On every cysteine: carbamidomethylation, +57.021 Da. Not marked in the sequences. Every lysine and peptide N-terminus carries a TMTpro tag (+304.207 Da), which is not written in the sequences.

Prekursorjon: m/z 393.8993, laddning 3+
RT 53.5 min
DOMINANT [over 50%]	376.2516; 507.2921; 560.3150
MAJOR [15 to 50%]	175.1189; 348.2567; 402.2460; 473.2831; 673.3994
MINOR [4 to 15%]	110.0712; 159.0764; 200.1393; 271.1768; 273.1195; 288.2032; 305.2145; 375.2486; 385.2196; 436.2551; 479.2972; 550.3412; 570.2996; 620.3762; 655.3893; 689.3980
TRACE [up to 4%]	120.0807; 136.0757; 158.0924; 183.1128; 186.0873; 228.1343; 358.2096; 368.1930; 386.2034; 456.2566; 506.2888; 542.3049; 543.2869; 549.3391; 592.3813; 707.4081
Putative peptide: AMLSANIR (99%)
Modified residues: only the fixed ones | Bonds covered: 7 of 7 | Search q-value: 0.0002 | Protein: Clathrin heavy chain 1 (Cltc, P11442) | Protein positions: 669-676 | Organism: Rattus norvegicus | Order not shown by the fragments: none
Fragment annotation:
* 376.2516 = b1
* 560.3150 = y5
* 507.2921 = b2
* 473.2831 = y4
* 402.2460 = y3
* 673.3994 = y6
* 175.1189 = y1
* 348.2567 = a1
* 479.2972 = a2
* 620.3762 = b3
* 305.2145 = cleaved tag
* 385.2196 = y3-NH3
* 271.1768 = y2-NH3
* 288.2032 = y2
* 655.3893 = y6-H2O
* 273.1195 = int(SAN)
* 200.1393 = int(NI-CO)
* 159.0764 = int(SA)
* 689.3980 = b4-H2O
* 158.0924 = y1-NH3
* 186.0873 = int(AN)
* 542.3049 = y5-H2O
* 592.3813 = a3
* 543.2869 = y5-NH3
* 228.1343 = int(NI)
* 707.4081 = b4
* 386.2034 = int(LSAN)
* 456.2566 = y4-NH3

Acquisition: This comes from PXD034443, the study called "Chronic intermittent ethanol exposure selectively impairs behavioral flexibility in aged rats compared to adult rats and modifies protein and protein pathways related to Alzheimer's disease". The sample is from Rattus norvegicus. Experimental condition: material: hippocampus; time: young adult (8 weeks old at start); tmt mix: ethanol gavage and water gavage rats; fraction: 11. Digest: trypsin. The instrument used was Q Exactive HF.